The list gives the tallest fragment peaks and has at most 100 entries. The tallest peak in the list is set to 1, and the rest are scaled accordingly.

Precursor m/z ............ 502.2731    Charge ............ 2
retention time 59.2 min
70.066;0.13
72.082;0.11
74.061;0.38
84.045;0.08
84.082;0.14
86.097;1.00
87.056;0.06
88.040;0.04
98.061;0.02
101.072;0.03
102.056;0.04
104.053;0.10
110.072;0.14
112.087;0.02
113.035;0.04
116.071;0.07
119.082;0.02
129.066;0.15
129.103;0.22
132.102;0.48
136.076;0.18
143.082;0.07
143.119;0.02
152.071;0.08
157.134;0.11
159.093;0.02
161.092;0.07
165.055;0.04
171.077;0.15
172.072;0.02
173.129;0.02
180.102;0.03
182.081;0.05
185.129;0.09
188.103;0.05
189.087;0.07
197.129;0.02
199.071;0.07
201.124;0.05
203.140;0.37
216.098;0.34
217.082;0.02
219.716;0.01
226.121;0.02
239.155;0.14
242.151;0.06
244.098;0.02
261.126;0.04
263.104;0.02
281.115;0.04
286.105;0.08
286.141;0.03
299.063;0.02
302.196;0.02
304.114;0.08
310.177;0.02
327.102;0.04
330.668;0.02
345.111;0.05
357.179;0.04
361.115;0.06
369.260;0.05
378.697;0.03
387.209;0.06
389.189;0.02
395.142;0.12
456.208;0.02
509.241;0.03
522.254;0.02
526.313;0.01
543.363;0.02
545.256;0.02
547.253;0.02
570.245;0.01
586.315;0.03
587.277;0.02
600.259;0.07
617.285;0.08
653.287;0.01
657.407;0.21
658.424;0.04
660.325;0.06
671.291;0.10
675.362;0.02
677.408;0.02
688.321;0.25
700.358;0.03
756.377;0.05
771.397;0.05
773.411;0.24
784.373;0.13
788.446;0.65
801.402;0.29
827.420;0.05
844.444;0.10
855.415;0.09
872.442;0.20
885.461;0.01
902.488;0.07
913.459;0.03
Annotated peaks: 132.102 y1 +L | 203.140 y2 +A | 543.363 y5 +RAL | 657.407 y6 +N | 788.446 y7 +M | 902.488 y8 +N | 216.098 b2 +TN | 617.285 b5 +MNR | 688.321 b6 +A | 801.402 b7 +L | 872.442 b8 +A | 185.129 y2-H2O | 885.461 y8-NH3 | 199.071 b2-NH3 | 600.259 b5-NH3 | 671.291 b6-NH3 | 784.373 b7-NH3 | 855.415 b8-NH3 | 74.061 a1 | 188.103 a2 | 660.325 a6 | 773.411 a7 | 844.444 a8 | 86.097 imm. L/I | 87.056 imm. N | 104.053 imm. M | 112.087 imm. R-NH3
Top hit: TNMNRALAL
Assignment confidence: 0.99
PTMs: none
Elemental formula: C41H74N14O13S
Precursor mass error: +3.6 ppm
Explained intensity: 59%
Cleavages seen: 8 of 8
Species: Homo sapiens
Measured neutral mass: 1002.532 Da

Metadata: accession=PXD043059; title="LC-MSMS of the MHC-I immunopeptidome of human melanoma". This one is from Homo sapiens. Conditions of this sample: extract: MHC class I immunoprecipitated peptides. Keep in mind that nobody digested this sample with a protease before measuring it. MS instrument: orbitrap.